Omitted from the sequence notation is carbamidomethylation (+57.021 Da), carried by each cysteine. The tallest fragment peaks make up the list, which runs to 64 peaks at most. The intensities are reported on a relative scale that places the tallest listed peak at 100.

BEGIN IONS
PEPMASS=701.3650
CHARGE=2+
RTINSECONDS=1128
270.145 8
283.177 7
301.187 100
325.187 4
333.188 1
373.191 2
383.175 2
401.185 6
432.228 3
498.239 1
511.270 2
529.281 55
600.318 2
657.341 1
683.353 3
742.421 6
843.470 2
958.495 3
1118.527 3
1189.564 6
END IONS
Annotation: 333.188 y3, 742.421 y7, 843.470 y8, 958.495 y9, 1118.527 y10, 1189.564 y11
Ranking:
* LVACDTPQALASR: 90%
Modifications: only the fixed ones | Calculated mass: 1400.7082 Da | Mass error: +5.2 ppm | Cleavages seen: 6 of 12 | Protein: Daunorubicin resistance ABC transporter, ATP-binding subunit (MXAN_5317, Q1D1K5) | Taxon: Myxococcus xanthus

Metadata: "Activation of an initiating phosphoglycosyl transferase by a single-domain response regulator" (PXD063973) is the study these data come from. Taxonomy: Myxococcus xanthus DK 1622. The sample: strain: DK1622 background; material: cells. Digestion enzyme: trypsin. Spectra were recorded on Orbitrap Exploris 480 using HCD fragmentation.